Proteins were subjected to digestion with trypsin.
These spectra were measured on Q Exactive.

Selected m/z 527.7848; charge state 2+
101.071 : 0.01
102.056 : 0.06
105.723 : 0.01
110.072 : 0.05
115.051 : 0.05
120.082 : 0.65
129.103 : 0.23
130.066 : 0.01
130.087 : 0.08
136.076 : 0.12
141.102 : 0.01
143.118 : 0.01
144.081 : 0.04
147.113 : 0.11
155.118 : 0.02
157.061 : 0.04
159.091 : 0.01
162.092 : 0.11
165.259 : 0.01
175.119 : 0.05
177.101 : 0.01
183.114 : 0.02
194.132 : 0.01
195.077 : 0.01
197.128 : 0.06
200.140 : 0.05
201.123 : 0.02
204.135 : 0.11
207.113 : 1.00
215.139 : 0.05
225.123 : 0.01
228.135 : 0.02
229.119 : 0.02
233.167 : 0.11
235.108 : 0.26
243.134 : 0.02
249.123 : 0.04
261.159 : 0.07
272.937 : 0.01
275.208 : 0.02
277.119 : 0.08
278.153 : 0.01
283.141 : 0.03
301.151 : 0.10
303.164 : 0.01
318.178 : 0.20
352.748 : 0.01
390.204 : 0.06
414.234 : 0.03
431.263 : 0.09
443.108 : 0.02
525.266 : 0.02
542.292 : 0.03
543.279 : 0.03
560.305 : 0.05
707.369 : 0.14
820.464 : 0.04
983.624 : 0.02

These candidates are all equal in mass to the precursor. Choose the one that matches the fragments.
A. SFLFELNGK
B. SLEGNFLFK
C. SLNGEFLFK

Answer: A

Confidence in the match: 99%
What each peak is: 147.113 = y1 +K | 204.135 = y2 +G | 318.178 = y3 +N | 431.263 = y4 +L | 560.305 = y5 +E | 707.369 = y6 +F | 820.464 = y7 +L | 235.108 = b2 +SF | 129.103 = y1-H2O | 130.087 = y1-NH3 | 301.151 = y3-NH3 | 414.234 = y4-NH3 | 542.292 = y5-H2O | 543.279 = y5-NH3 | 207.113 = a2 | 200.140 = internal LN-CO | 215.139 = internal EL-CO | 225.123 = internal EL-H2O | 228.135 = internal LN | 233.167 = internal FL-CO | 243.134 = internal EL | 249.123 = internal FE-CO | 261.159 = internal FL | 277.119 = internal FE | 390.204 = internal LFE | 102.056 = E immonium | 120.082 = F immonium